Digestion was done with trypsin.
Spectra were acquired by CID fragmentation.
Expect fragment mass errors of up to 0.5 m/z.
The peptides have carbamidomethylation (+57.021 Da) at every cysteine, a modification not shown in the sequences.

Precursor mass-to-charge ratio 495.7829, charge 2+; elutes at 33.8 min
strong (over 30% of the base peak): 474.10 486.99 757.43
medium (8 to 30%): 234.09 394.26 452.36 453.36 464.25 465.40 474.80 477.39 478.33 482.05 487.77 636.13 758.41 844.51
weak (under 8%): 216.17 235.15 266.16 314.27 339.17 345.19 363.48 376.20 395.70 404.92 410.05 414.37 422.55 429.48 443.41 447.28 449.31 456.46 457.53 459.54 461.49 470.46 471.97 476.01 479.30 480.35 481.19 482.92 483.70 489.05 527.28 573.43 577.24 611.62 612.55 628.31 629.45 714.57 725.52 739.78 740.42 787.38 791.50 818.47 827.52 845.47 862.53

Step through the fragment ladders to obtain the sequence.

The uncharged mass of the precursor at m/z 495.7829 (2+) is 989.551 Da.

Reading from the C-terminal end, the y series starts at water plus a proton (19.018):
y2 234.09: +215.07 = tentatively K/Q + S, or N + T, order unknown
y4 464.25: +230.16 = tentatively D + D, or E + T, or M + V, order unknown
y5 577.24: +112.99 = L/I
y7 791.50: +214.26 = tentatively D + V, or L/I + T, order unknown
MH+ minus the last y ion: 199.06 = tentatively A + K/Q, order unknown

For the b series, read from the N-terminus and start from a proton (1.007):
b? 527.28: +526.27 = an unassigned stretch
b? 628.31: +101.03 = T
b? 757.43: +129.12 = E
b? 844.51: +87.08 = S
Mass difference, last b ion to MH+ minus H2O: 128.04 = K/Q

So far the sequence reads {199.06}{214.26}LTES(K/Q), with masses in place of the unread parts. Mass does not tell L from I, so L stands for either.

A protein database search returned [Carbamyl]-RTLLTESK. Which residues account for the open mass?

[Carbamyl]-R accounts for the 199.06 gap (calc. 199.107).
TL accounts for the 214.26 gap (calc. 214.132).
The whole peptide comes to 989.551 Da, against 989.551 measured.

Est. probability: 85%
Marked peaks:
- y_2-H2O, 216.17
- y_2, 234.09
- y_3-H2O, 345.19
- y_4, 464.25
- precursor-H2O++, 486.99
- b_4, 527.28
- y_5, 577.24
- b_5, 628.31
- b_5 isotope, 629.45
- b_6-NH3, 740.42
- b_6, 757.43
- b_6 isotope, 758.41
- y_7, 791.50
- b_7, 844.51
- b_7 isotope, 845.47